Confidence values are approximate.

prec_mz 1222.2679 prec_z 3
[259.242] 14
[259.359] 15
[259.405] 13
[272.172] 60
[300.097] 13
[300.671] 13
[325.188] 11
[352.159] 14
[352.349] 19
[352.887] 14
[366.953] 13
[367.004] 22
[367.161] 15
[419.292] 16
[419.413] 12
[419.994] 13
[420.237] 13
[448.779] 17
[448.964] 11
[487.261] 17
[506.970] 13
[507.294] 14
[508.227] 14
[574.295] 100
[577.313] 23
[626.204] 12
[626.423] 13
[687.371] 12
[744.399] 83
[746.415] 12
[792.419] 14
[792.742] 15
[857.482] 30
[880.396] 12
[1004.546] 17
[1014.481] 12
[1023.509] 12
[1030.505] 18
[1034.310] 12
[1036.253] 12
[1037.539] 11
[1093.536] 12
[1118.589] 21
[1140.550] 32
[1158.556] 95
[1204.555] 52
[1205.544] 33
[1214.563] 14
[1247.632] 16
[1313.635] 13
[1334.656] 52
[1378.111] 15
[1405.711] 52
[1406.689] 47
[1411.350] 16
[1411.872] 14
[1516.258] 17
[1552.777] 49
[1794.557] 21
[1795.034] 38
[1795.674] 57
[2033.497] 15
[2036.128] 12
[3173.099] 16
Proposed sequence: EGTPLNNSNSSLLLM(ox)NGPGSLFASENFLGISSQPR - strong
Modified residues: oxidation on M15
Formula: C157H250N44O55S
Calculated monoisotopic mass: 3663.7839 Da
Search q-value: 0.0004
Protein: Zinc finger CCCH domain-containing protein 7A (ZC3H7A, Q8IWR0)
Location: 378-412
Residues whose order the peaks leave open: E1-L12, L13-L21, S32-Q33, P34-R35
Peak labels:
mz,ion
272.172,y(2) +PR
487.261,y(4) +SQ
574.295,y(5) +S
687.371,y(6) +I
744.399,y(7) +G
857.482,y(8) +L
1004.546,y(9) +F
1118.589,y(10) +N
1247.632,y(11) +E
1334.656,y(12) +S
1405.711,y(13) +A
1552.777,y(14) +F
1214.563,b(12)
420.237,y(8)-H2O²⁺
1030.505,y(20)-H2O²⁺
367.161,b(4)-H2O
325.188,int(PLN)

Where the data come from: The sample comes from Homo sapiens. Experimental condition: strain: HEK293; material: cell lysate; extract: GFP-Trap affinity pull-down. The proteins were cleaved with trypsin. The measurements used Q Exactive HF-X as the mass spectrometer and HCD for fragmentation.